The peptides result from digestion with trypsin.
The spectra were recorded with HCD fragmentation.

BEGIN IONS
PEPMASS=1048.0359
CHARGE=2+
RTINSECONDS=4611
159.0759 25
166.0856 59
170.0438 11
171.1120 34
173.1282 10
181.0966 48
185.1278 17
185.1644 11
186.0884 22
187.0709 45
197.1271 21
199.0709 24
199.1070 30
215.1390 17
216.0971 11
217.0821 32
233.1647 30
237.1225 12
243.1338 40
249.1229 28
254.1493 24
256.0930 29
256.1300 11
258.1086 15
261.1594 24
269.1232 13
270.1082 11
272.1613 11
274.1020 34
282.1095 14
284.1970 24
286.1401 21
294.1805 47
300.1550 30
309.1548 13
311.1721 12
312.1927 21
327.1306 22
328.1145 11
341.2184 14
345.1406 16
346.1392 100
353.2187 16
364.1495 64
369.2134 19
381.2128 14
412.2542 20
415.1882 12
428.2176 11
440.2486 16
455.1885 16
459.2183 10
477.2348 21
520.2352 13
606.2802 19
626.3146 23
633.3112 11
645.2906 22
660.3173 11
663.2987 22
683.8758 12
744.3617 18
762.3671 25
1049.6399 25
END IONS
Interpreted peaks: {"166.0856": "y1 +F", "237.1225": "y2 +A", "217.0821": "b2 +DT", "364.1495": "b3 +F", "477.2348": "b4 +L", "606.2802": "b5 +E", "663.2987": "b6 +G", "762.3671": "b7 +V", "199.0709": "b2-H2O", "346.1392": "b3-H2O", "459.2183": "b4-H2O", "645.2906": "b6-H2O", "744.3617": "b7-H2O", "186.0884": "int GAG", "254.1493": "int LAS-H2O", "256.0930": "int GES-H2O", "258.1086": "int AGE", "272.1613": "int LAS", "274.1020": "int GES", "284.1970": "int VLA", "286.1401": "int EGV", "294.1805": "int LPT-H2O", "300.1550": "int LEG", "312.1927": "int LPT", "341.2184": "int GVLA", "345.1406": "int AGES", "369.2134": "int ASLP", "440.2486": "int PTLGA"}
Rank 1: DTFLEGVLASLPTLGAGESAF
ID confidence: 0.85
Modifications: none
Calculated monoisotopic mass: 2094.0521 Da
Mass error: +2.5 ppm
Matched intensity: 53%
Cleavages seen: 8 of 20
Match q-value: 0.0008
Order not shown by the fragments: D1-T2, L8-S19